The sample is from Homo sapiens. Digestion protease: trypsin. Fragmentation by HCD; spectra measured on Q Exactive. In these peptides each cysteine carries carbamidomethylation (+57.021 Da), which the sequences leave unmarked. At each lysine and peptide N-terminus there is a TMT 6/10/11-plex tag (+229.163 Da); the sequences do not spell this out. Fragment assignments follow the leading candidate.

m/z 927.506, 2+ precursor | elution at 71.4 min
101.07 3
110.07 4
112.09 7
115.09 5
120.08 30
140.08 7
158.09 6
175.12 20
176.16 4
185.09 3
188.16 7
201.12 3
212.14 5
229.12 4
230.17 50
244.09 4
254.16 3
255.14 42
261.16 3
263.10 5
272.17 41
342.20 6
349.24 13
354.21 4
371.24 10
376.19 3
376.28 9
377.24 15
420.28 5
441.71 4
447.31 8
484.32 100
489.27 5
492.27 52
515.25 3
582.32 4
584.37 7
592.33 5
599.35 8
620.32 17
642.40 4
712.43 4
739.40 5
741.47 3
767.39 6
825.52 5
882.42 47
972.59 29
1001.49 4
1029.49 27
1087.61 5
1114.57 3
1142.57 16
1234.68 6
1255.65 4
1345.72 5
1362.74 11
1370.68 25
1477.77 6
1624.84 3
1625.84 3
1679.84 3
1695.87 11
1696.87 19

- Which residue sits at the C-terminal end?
  Arginine, symbol R.

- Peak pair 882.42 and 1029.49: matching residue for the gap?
  The spacing of 147.07 matches phenylalanine (F), whose residue mass is 147.07.

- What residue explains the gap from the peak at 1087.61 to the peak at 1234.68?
  The gap is 147.07, which matches phenylalanine (F), residue mass 147.07.

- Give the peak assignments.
  484.32 (y4) | 492.27 (b2) | 230.17 (whole tag) | 882.42 (b5) | 255.14 (y2-NH3) | 272.17 (y2) | 120.08 (F immonium) | 972.59 (y8) | 1029.49 (b6) | 1370.68 (b9) | 175.12 (y1) | 620.32 (b3) | 1142.57 (b7) | 377.24 (b1) | 349.24 (a1) | 1362.74 (y11) | 371.24 (y3) | 599.35 (y5) | 112.09 (R-NH3 immonium) | 1477.77 (y12) | 767.39 (b4) | 158.09 (y1-NH3) | 1234.68 (y10) | 342.20 (int LID) | 592.33 (a3) | 825.52 (y7) | 1345.72 (y11-NH3) | 739.40 (a4) | 1087.61 (y9) | 489.27 (int DFLI) | 263.10 (int FD) | 582.32 (y5-NH3) | 229.12 (int ID) | 1255.65 (b8) | 1001.49 (a6) | 354.21 (y3-NH3) | 244.09 (int DQ) | 712.43 (y6) | 261.16 (int FL) | 376.19 (int DFL) | 254.16 (y2-H2O) | 101.07 (Q immonium) | 201.12 (int ID-CO) | 1114.57 (a7)

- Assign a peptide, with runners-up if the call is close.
  FDQFDFLIDIVPR (prob. 99%)

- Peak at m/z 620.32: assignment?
  The identity of the m/z 620.32 peak is b3: the first 3 residues (FDQ), charge 1+.